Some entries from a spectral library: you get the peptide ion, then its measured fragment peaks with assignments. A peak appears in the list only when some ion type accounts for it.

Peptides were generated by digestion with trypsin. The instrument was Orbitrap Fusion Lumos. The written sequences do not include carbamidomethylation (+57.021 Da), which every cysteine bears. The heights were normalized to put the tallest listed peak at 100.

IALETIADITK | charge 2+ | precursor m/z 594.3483
(129.102 | 25) <y1-H2O>
(130.086 | 12) <y1-NH3>
(147.113 | 23) <y1>
(157.134 | 56) <a2>
(185.128 | 83) <b2>
(248.160 | 19) <y2>
(361.245 | 17) <y3>
(401.203 | 22) <int TIAD>
(476.272 | 19) <y4>
(547.309 | 52) <y5>
(660.394 | 31) <y6>
(761.441 | 100) <y7>
(872.474 | 28) <y8-H2O>
(890.483 | 92) <y8>
(1003.565 | 83) <y9>
Confidence: confident, 99%

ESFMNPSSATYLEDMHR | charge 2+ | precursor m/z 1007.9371
(175.118 | 8) <y1>
(185.091 | 1) <int PS>
(199.071 | 8) <b2-H2O>
(207.112 | 1) <int SF-CO>
(212.103 | 1) <int NP>
(217.082 | 4) <b2>
(235.107 | 2) <int SF>
(246.090 | 4) <int MN>
(251.120 | 3) <int FM-CO>
(279.115 | 2) <int FM>
(295.151 | 2) <y2-NH3>
(312.177 | 4) <y2>
(346.139 | 21) <b3-H2O>
(364.149 | 11) <b3>
(393.158 | 2) <int FMN>
(426.193 | 5) <y3-NH3>
(443.218 | 28) <y3>
(495.189 | 1) <b4>
(541.220 | 3) <y4-NH3>
(558.244 | 10) <y4>
(687.286 | 8) <y5>
(783.339 | 2) <y6-NH3>
(800.370 | 12) <y6>
(946.405 | 2) <y7-NH3>
(963.431 | 15) <y7>
(1047.463 | 2) <y8-NH3>
(1064.476 | 21) <y8>
(1117.501 | 2) <y9-H2O>
(1135.515 | 18) <y9>
(1204.545 | 3) <y10-H2O>
(1205.533 | 3) <y10-NH3>
(1222.549 | 20) <y10>
(1309.581 | 21) <y11>
(1388.624 | 6) <y12-H2O>
(1389.614 | 8) <y12-NH3>
(1406.635 | 100) <y12>
(1503.658 | 5) <y13-NH3>
(1520.677 | 20) <y13>
(1651.725 | 2) <y14>
Confidence: confident, 99%